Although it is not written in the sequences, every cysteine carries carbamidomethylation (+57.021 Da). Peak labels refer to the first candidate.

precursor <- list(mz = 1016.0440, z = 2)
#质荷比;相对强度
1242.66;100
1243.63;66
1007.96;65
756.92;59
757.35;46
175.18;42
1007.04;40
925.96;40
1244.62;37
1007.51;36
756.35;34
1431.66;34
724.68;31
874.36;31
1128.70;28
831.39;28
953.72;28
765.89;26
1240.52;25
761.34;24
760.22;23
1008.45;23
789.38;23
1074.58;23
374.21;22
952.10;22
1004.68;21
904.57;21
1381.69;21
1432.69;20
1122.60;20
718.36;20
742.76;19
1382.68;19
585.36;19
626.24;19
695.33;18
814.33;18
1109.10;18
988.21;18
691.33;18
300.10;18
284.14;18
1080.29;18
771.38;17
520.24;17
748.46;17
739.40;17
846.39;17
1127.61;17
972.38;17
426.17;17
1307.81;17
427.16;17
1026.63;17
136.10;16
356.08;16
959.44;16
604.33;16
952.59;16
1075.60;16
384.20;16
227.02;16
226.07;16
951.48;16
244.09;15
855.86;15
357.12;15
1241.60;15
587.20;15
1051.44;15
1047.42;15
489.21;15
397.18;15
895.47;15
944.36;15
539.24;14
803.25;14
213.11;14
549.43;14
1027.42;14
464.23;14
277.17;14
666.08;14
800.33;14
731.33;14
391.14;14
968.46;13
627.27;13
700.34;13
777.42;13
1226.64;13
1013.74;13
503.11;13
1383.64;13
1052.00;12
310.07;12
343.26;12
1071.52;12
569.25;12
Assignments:
175.18,y1 +R
549.43,y4 +FNL
904.57,y7 +IQN
1074.58,y9 +GI
1242.66,y11 +PA
756.92,y13^2 +LR
951.48,y16^2 +NFE
244.09,b2 +EN
391.14,b3 +F
520.24,b4 +E
789.38,b6 +LR
1127.61,b10
384.20,y3-H2O
226.07,b2-H2O
227.02,b2-NH3
503.11,b4-NH3
771.38,b6-H2O
761.34,a6
1007.04,parent-H2O^2
1007.96,parent-NH3^2
1075.60,y9 M+1
1243.63,y11 M+1
Best hit: ENFELRPAGIIQNFNLR (99%)
Molecular formula: C91H143N27O26
Precursor mass error: +1.8 ppm
From protein: S-adenosylmethionine synthase (metK, Q10VU5)
Protein positions: 353-369
Protein's organism: Trichodesmium erythraeum
Observed mass: 2030.073 Da
Order not shown by the fragments: L5-R6, P7-A8, G9-I10, I11-N13, F14-L16

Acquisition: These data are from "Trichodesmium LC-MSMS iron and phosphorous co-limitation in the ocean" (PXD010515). Source species: Trichodesmium erythraeum IMS101. The peptides result from digestion with trypsin. MS instrument: Orbitrap Fusion. Fragment masses are of low resolution, good to about 0.5 m/z.